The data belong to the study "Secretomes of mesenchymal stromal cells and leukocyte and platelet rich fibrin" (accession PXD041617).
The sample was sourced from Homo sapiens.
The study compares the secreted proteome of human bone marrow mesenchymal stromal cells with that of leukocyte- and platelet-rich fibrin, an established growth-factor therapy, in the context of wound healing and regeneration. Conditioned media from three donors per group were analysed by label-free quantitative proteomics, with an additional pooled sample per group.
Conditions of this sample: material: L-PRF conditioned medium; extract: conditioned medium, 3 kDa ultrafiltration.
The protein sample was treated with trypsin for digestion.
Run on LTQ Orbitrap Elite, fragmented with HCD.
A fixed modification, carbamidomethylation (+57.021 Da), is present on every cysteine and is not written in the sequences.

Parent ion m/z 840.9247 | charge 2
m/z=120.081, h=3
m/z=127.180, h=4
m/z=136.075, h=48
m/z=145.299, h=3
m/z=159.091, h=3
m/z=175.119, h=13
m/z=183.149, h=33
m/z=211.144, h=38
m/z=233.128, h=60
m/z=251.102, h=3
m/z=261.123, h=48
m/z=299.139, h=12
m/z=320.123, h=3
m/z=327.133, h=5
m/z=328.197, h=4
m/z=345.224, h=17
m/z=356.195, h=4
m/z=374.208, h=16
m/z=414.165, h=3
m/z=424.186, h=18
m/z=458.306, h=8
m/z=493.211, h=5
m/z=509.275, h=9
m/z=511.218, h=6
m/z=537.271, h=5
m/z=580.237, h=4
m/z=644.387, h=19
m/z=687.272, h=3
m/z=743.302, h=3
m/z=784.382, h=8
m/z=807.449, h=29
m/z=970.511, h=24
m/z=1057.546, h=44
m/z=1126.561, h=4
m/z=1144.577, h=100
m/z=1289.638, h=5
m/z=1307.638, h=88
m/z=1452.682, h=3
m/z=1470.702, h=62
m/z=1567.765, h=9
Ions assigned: y1 at 175.119; y3 at 345.224; y4 at 458.306; y5 at 644.387; y6 at 807.449; y7 at 970.511; y8 at 1057.546; y9 at 1144.577; y10 at 1307.638; y11 at 1470.702; y12 at 1567.765; y12++ at 784.382; b2 at 211.144; b3 at 374.208; b4 at 537.271; y3-NH3 at 328.197; y9-H2O at 1126.561; y10-H2O at 1289.638; y11-H2O at 1452.682; b3-H2O at 356.195; a2 at 183.149; a4 at 509.275; int. PY-CO at 233.128; int. YS at 251.102; int. PY at 261.123; int. YY-CO at 299.139; int. YY at 327.133; int. YYS at 414.165; int. PYY at 424.186; int. PYYS at 511.218; Imm-Y at 136.075; Imm-W at 159.091
Best match: LPYYSSYYWIGIR (0.99)
Mods: none
Precursor mass error: +0.0 ppm
Matched intensity: 96%
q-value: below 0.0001
Source protein: P-selectin (SELP, P16109)
Protein positions: 83-95
Organism: Homo sapiens
Cleavage: one end was not made by the enzyme
Residues the ladder does not order: G11-I12